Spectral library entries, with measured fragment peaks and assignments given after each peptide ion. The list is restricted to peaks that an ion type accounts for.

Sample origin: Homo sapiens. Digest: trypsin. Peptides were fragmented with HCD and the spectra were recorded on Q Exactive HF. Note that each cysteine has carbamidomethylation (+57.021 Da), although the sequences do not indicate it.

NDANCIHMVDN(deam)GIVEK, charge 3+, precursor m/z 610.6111
(102.055, 327) [imm E]
(104.053, 290) [imm M]
(110.072, 823) [imm H]
(129.102, 1000) [y1-18]
(130.086, 446) [y1-17]
(133.043, 230) [imm C(cam)]
(147.113, 810) [y1]
(202.083, 412) [a2]
(230.077, 513) [b2]
(258.146, 278) [y2-18]
(276.155, 389) [y2]
(286.140, 199) [int(N(deam)GI)]
(375.224, 291) [y3]
(545.330, 253) [y5]
(571.778, 339) [y10(2+)]
(660.354, 246) [y6]
(775.386, 299) [y7]
(1005.480, 347) [y9]
(1142.547, 247) [y10]
Match confidence: confident, 99%

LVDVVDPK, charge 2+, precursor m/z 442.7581
(129.102, 435) [y1-18]
(130.086, 218) [y1-17]
(147.113, 310) [y1]
(185.165, 1000) [a2]
(213.160, 236) [b2]
(314.171, 75) [int(VDV)]
(328.188, 143) [b3]
(458.262, 95) [y4]
(557.336, 82) [y5]
(623.342, 91) [b6-18]
(672.357, 375) [y6]
(771.428, 111) [y7]
Match confidence: confident, 99%

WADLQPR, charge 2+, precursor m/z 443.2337
(101.071, 187) [imm Q]
(158.095, 253) [y1-17]
(159.091, 1000) [imm W]
(175.119, 769) [y1]
(230.130, 199) [a2]
(255.145, 196) [y2-17]
(272.172, 379) [y2]
(513.315, 589) [y4]
(628.342, 842) [y5]
(699.379, 941) [y6]
Match confidence: confident, 99%

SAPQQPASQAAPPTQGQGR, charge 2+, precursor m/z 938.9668
(175.119, 50) [y1]
(226.119, 406) [int(PQ)]
(297.154, 30) [int(APQ)]
(354.177, 695) [int(PQQ)]
(366.177, 42) [b4-18]
(384.188, 59) [b4]
(417.221, 83) [y4]
(484.248, 35) [a5]
(494.234, 59) [b5-18]
(512.247, 95) [b5]
(522.269, 54) [int(PQQPA)]
(526.260, 90) [int(PASQAA)]
(609.300, 36) [b6]
(683.337, 45) [y14(2+)]
(738.366, 61) [y15-18(2+)]
(743.375, 52) [y7]
(823.414, 38) [y8-17]
(840.432, 1000) [y8]
(851.419, 31) [y17-17(2+)]
(859.931, 250) [y17(2+)]
(911.469, 217) [y9]
(966.460, 49) [b10]
(982.505, 190) [y10]
(1037.497, 87) [b11]
(1110.565, 72) [y11]
(1197.589, 115) [y12]
(1365.684, 698) [y14]
Match confidence: confident, 99%